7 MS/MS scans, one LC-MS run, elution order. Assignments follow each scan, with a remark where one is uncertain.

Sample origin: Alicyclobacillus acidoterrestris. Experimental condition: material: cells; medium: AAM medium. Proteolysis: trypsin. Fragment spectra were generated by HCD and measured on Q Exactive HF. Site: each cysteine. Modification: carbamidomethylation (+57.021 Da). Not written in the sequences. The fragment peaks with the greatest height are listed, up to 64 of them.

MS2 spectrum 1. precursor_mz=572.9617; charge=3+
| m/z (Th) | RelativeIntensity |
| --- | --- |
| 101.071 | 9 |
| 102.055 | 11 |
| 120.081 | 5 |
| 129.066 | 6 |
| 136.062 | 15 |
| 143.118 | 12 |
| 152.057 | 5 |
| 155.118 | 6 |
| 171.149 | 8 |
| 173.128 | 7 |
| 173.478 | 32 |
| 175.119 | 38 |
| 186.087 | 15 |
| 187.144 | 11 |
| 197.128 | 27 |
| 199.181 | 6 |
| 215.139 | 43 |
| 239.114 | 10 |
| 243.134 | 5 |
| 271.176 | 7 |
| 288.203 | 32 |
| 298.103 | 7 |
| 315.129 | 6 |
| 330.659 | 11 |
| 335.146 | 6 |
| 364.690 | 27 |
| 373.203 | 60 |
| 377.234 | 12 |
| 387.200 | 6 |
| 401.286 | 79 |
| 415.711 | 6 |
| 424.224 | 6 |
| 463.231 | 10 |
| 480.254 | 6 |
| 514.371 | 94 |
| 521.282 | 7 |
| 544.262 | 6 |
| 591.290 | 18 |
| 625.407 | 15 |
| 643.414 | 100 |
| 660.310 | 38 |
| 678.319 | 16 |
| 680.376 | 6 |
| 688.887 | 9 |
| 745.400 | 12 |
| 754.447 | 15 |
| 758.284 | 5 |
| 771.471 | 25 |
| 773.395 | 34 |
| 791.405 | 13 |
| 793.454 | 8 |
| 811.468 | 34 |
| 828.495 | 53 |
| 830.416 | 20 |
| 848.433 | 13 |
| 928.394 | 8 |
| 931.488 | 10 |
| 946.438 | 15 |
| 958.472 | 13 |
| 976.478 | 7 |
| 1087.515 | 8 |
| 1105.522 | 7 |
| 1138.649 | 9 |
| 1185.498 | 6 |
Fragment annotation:
| m/z | ion |
|---|---|
| 175.119 | y1 +R |
| 288.203 | y2 +I |
| 401.286 | y3 +L |
| 514.371 | y4 +L |
| 643.414 | y5 +E |
| 771.471 | y6 +Q |
| 828.495 | y7 +G |
| 243.134 | b2 +EI |
| 271.176 | y2-NH3 |
| 625.407 | y5-H2O |
| 754.447 | y6-NH3 |
| 377.234 | y6-H2O²⁺ |
| 811.468 | y7-NH3 |
| 1138.649 | y10-H2O |
| 688.887 | y12-H3PO4²⁺ |
| 463.231 | b4-H3PO4 |
| 591.290 | b5-H3PO4 |
| 678.319 | b6-H3PO4 |
| 758.284 | b6-H2O |
| 791.405 | b7-H3PO4 |
| 848.433 | b8-H3PO4 |
| 928.394 | b8-H2O |
| 976.478 | b9-H3PO4 |
| 1105.522 | b10-H3PO4 |
| 1185.498 | b10-H2O |
| 102.055 | a1 |
| 215.139 | a2 |
| 186.087 | int(GQ) |
| 315.129 | int(GQE) |
| 101.071 | Imm-Q |
Peptide call: EIT[Phospho]HQSIGQELLIR, likely; alternatively EITHQS[Phospho]IGQELLIR, unlikely

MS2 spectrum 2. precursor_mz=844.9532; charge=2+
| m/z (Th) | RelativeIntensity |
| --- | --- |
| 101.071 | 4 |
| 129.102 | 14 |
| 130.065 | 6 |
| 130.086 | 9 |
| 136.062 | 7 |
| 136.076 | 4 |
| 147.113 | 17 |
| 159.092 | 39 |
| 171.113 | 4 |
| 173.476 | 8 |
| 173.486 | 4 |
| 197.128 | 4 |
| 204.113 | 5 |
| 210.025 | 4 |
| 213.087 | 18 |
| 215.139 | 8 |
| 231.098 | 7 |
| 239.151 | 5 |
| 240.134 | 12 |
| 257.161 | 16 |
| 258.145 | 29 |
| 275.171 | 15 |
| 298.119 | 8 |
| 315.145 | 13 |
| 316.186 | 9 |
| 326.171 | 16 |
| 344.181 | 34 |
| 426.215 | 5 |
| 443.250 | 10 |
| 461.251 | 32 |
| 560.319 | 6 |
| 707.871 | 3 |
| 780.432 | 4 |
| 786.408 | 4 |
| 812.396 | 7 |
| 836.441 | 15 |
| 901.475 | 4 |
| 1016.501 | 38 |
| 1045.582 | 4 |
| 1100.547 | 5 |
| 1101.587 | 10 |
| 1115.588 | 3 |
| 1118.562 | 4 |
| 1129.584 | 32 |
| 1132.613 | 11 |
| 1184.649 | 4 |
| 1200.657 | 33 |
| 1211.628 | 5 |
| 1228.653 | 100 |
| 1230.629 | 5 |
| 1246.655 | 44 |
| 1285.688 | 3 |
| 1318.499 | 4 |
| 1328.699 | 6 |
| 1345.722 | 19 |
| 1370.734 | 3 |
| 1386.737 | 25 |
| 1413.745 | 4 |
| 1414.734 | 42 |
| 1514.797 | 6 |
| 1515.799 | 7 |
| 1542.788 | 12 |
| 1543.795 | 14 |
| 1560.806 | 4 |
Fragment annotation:
| m/z | ion |
|---|---|
| 147.113 | y1 +K |
| 275.171 | y2 +Q |
| 461.251 | y3 +W |
| 560.319 | y4 +V |
| 1045.582 | y8 |
| 1132.613 | y9 +S |
| 1246.655 | y10 +N |
| 1345.722 | y11 +V |
| 780.432 | y13²⁺ +TL |
| 231.098 | b2 +[Acetyl]-ST |
| 344.181 | b3 +L |
| 443.250 | b4 +V |
| 901.475 | b8 |
| 1016.501 | b9 +D |
| 1129.584 | b10 +I |
| 1228.653 | b11 +V |
| 1414.734 | b12 +W |
| 707.871 | b12²⁺ |
| 1542.788 | b13 +Q |
| 129.102 | y1-H2O |
| 130.086 | y1-NH3 |
| 257.161 | y2-H2O |
| 258.145 | y2-NH3 |
| 1115.588 | y9-NH3 |
| 1328.699 | y11-NH3 |
| 213.087 | b2-H2O |
| 326.171 | b3-H2O |
| 1211.628 | b11-NH3 |
| 316.186 | a3 |
| 1101.587 | a10 |
| 1200.657 | a11 |
| 1386.737 | a12 |
| 1514.797 | a13 |
| 836.441 | precursor-NH3²⁺ |
| 197.128 | int(TL-H2O) |
| 215.139 | int(TL) |
| 315.145 | int(WQ) |
| 101.071 | Imm-Q |
| 159.092 | Imm-W |
| 1515.799 | a13 isotope |
| 1543.795 | b13 isotope |
Peptide call: [Acetyl]-STLVNSTRDIVWQK, confident
Elemental formula: C74H121N21O24
Order not shown by the fragments: T7-R8

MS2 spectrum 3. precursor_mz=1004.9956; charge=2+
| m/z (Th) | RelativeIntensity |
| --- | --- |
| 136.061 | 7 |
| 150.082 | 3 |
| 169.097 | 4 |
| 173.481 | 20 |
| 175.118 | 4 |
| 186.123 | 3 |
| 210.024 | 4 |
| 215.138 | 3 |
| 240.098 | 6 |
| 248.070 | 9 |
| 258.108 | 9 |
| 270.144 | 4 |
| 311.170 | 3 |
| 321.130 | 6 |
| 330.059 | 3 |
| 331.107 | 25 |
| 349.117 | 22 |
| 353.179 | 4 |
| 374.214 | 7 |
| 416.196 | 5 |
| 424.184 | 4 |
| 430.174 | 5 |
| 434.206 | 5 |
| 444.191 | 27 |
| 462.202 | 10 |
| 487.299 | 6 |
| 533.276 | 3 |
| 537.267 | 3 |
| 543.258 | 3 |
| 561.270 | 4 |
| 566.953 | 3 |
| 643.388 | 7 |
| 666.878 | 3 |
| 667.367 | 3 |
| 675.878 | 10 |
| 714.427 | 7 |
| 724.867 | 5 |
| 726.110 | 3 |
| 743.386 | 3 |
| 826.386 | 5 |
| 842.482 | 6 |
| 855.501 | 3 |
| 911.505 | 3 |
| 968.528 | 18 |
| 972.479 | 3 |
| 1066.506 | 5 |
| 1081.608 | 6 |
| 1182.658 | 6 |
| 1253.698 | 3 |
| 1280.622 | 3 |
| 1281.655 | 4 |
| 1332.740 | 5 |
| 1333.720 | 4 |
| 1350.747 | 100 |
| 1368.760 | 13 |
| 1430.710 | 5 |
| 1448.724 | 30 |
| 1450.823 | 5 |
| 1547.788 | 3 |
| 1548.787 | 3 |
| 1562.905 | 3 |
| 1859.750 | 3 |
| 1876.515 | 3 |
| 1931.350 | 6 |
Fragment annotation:
| m/z | ion |
|---|---|
| 175.118 | y1 +R |
| 374.214 | y4 +GAA |
| 487.299 | y5 +L |
| 643.388 | y7 +GV |
| 714.427 | y8 +A |
| 842.482 | y9 +Q |
| 1066.506 | y11 +GS[Phospho] |
| 1448.724 | y15 |
| 724.867 | y15²⁺ |
| 1547.788 | y16 +V |
| 248.070 | b2 +SC |
| 349.117 | b3 +T |
| 462.202 | b4 +I |
| 561.270 | b5 +V |
| 911.505 | y10-H3PO4 |
| 968.528 | y11-H3PO4 |
| 1081.608 | y12-H3PO4 |
| 1182.658 | y13-H3PO4 |
| 1253.698 | y14-H3PO4 |
| 1350.747 | y15-H3PO4 |
| 1430.710 | y15-H2O |
| 675.878 | y15-H3PO4²⁺ |
| 1562.905 | y17-H3PO4 |
| 331.107 | b3-H2O |
| 444.191 | b4-H2O |
| 543.258 | b5-H2O |
| 434.206 | a4 |
| 533.276 | a5 |
| 169.097 | int(PA) |
| 215.138 | int(TI) |
| 270.144 | int(PAT) |
| 1548.787 | y16 isotope |
Peptide call: SCTIVPATLGS[Phospho]QAGVLGAAR, confident
Elemental formula: C81H142N25O30PS
Order not shown by the fragments: S1-C2, P6-L9, G10-S11, G14-V15, G17-A19

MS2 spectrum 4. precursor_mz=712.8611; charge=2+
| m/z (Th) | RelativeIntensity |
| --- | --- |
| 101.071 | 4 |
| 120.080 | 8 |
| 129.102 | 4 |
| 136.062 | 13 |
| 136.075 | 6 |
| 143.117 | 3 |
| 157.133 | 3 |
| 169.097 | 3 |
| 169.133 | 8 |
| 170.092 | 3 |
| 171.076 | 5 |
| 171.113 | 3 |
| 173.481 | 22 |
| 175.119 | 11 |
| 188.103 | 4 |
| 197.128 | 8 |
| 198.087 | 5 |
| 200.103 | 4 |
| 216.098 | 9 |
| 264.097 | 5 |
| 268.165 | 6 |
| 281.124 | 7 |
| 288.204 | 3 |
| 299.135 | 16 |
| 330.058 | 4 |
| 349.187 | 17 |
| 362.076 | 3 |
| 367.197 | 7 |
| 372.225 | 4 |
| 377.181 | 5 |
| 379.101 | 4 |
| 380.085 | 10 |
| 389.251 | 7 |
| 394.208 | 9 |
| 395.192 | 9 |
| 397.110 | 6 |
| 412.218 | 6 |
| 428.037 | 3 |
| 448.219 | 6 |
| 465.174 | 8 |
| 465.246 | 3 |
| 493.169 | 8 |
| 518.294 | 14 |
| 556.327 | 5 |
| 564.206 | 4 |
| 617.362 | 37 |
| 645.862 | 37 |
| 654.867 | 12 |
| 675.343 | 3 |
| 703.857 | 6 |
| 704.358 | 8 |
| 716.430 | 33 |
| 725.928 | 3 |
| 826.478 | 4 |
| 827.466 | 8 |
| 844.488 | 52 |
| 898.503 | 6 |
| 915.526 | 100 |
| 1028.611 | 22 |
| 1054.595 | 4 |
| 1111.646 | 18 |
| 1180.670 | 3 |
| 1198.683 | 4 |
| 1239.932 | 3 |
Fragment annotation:
| m/z | ion |
|---|---|
| 175.119 | y1 +R |
| 288.204 | y2 +L |
| 389.251 | y3 +T |
| 518.294 | y4 +E |
| 617.362 | y5 +V |
| 716.430 | y6 +V |
| 844.488 | y7 +Q |
| 915.526 | y8 +A |
| 1028.611 | y9 +I |
| 216.098 | b2 +QS |
| 397.110 | b3 +T[Phospho] |
| 372.225 | y3-NH3 |
| 826.478 | y7-H2O |
| 827.466 | y7-NH3 |
| 898.503 | y8-NH3 |
| 1111.646 | y10-H3PO4 |
| 556.327 | y10-H3PO4²⁺ |
| 1198.683 | y11-H3PO4 |
| 198.087 | b2-H2O |
| 299.135 | b3-H3PO4 |
| 379.101 | b3-H2O |
| 380.085 | b3-NH3 |
| 412.218 | b4-H3PO4 |
| 493.169 | b4-NH3 |
| 564.206 | b5-NH3 |
| 101.071 | a1 |
| 188.103 | a2 |
| 703.857 | precursor-H2O²⁺ |
| 200.103 | int(AQ) |
| 704.358 | precursor-H2O²⁺ isotope |
Peptide call: QST[Phospho]IAQVVETLR, confident
Elemental formula: C57H102N17O23P
Order not shown by the fragments: Q1-S2

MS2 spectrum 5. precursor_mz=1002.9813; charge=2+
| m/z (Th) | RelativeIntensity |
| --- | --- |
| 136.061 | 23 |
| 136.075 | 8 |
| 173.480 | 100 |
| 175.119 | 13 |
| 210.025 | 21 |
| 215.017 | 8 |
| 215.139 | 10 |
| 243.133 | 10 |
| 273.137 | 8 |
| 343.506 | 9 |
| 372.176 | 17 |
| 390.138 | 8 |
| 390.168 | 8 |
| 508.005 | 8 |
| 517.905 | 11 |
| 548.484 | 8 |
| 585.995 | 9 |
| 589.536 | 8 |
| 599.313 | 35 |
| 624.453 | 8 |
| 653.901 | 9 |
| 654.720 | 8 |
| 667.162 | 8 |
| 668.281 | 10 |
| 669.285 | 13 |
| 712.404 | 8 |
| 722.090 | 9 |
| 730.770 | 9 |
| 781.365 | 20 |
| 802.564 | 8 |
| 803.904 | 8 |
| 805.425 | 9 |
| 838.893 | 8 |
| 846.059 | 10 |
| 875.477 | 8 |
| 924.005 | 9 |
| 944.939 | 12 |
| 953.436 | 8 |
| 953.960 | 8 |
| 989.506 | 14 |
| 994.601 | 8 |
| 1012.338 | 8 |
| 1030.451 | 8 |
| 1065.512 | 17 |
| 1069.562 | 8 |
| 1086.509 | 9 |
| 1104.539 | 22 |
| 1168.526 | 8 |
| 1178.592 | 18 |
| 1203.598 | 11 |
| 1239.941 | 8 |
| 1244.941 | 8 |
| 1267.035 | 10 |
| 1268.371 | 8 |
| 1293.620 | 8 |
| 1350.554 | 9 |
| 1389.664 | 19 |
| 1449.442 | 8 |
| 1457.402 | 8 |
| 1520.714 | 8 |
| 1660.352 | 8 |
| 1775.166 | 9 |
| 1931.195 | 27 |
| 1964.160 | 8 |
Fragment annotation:
| m/z | ion |
|---|---|
| 175.119 | y1 +R |
| 599.313 | y5 |
| 712.404 | y6 +I |
| 989.506 | y8 +NY |
| 1104.539 | y9 +D |
| 1203.598 | y10 +V |
| 1389.664 | y12 +DA |
| 1520.714 | y13 +M |
| 243.133 | b2 +IE |
| 372.176 | b3 +E |
| 1086.509 | y9-H2O |
| 215.139 | a2 |
| 136.075 | Imm-Y |
Peptide call: IEELMDAVDNYIPTPER, confident
Elemental formula: C87H137N21O31S
Order not shown by the fragments: I1-E2, D6-A7, N10-Y11, P13-E16

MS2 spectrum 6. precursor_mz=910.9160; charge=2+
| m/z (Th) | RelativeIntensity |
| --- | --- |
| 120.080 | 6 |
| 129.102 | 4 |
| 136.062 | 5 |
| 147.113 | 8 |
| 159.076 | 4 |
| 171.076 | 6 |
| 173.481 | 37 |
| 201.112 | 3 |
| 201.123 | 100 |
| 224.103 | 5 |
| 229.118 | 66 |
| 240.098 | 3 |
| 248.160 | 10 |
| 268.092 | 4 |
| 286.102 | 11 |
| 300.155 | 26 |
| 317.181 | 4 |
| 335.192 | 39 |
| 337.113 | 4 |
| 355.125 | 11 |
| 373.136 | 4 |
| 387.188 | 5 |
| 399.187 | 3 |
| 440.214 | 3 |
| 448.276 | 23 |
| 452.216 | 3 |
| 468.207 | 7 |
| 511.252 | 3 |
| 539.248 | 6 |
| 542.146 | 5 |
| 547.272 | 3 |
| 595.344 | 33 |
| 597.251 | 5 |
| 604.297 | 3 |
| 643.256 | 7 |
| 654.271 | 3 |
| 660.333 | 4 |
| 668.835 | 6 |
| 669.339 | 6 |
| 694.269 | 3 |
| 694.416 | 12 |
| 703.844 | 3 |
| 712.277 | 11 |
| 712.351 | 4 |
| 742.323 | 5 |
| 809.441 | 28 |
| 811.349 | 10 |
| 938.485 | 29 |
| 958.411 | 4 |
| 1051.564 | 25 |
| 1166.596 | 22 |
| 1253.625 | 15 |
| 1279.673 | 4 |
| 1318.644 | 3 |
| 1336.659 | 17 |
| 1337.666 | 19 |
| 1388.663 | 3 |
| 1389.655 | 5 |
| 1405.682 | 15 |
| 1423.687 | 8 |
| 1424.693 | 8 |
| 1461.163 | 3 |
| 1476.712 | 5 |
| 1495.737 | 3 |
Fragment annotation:
| m/z | ion |
|---|---|
| 147.113 | y1 +K |
| 248.160 | y2 +T |
| 335.192 | y3 +S |
| 448.276 | y4 +L |
| 595.344 | y5 +F |
| 694.416 | y6 +V |
| 809.441 | y7 +D |
| 938.485 | y8 +E |
| 1051.564 | y9 +L |
| 1166.596 | y10 +D |
| 1253.625 | y11 +S |
| 229.118 | b2 +DI |
| 300.155 | b3 +A |
| 387.188 | b4 +S |
| 129.102 | y1-H2O |
| 317.181 | y3-H2O |
| 1336.659 | y12-H3PO4 |
| 668.835 | y12-H3PO4²⁺ |
| 1423.687 | y13-H3PO4 |
| 712.351 | y13-H3PO4²⁺ |
| 1388.663 | b13-H3PO4 |
| 201.123 | a2 |
| 159.076 | int(AS) |
| 120.080 | Imm-F |
| 669.339 | y12-H3PO4²⁺ isotope |
| 1337.666 | y12-H3PO4 isotope |
| 1389.655 | b13-H3PO4 isotope |
| 1424.693 | y13-H3PO4 isotope |
Peptide call: DIAST[Phospho]SDLEDVFLSTK, confident
Elemental formula: C75H122N17O33P
Order not shown by the fragments: D1-I2

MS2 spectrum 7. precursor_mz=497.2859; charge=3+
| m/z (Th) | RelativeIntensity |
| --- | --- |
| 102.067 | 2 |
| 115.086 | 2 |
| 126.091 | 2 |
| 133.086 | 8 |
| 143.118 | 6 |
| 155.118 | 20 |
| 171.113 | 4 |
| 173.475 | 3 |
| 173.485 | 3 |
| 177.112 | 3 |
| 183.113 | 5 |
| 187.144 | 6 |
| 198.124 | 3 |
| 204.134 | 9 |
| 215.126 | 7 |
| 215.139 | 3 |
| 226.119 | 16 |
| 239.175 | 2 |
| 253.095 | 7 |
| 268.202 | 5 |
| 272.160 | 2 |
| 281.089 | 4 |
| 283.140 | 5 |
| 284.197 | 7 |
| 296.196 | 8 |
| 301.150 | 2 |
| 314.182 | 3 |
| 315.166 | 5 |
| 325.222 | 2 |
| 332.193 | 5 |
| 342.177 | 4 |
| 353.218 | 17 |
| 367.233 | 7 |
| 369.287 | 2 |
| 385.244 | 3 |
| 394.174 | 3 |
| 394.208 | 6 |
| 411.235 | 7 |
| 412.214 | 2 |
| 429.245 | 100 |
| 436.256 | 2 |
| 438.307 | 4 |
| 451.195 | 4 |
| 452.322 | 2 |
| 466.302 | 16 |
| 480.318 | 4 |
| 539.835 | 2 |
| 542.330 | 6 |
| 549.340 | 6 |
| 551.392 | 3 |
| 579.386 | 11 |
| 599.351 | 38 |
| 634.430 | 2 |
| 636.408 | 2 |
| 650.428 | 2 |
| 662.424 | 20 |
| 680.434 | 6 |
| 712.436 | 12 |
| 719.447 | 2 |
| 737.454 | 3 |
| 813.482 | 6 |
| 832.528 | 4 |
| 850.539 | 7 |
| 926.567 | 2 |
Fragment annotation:
| m/z | ion |
|---|---|
| 204.134 | y2 +GK |
| 332.193 | y3 +Q |
| 429.245 | y4 +P |
| 215.126 | y4²⁺ |
| 542.330 | y5 +I |
| 599.351 | y6 +G |
| 712.436 | y7 +L |
| 813.482 | y8 +T |
| 926.567 | y9 +L |
| 281.089 | b2 +S[Phospho]I |
| 394.174 | b3 +L |
| 451.195 | b4 +G |
| 314.182 | y3-H2O |
| 315.166 | y3-NH3 |
| 411.235 | y4-H2O |
| 539.835 | y11-H2O²⁺ |
| 183.113 | b2-H3PO4 |
| 296.196 | b3-H3PO4 |
| 353.218 | b4-H3PO4 |
| 466.302 | b5-H3PO4 |
| 579.386 | b6-H3PO4 |
| 680.434 | b7-H3PO4 |
| 850.539 | b9-H3PO4 |
| 253.095 | a2 |
| 143.118 | int(LG-CO) |
| 171.113 | int(LG) |
| 187.144 | int(LT-CO) |
| 198.124 | int(PQ-CO) |
| 215.139 | int(LT) |
| 226.119 | int(PQ) |
| 272.160 | int(TLG) |
| 283.140 | int(PQG) |
| 284.197 | int(ILG) |
| 385.244 | int(GLLT) |
Peptide call: S[Phospho]ILGLLTLGIPQGK, confident
Elemental formula: C65H117N16O21P
Order not shown by the fragments: S1-I2, G13-K14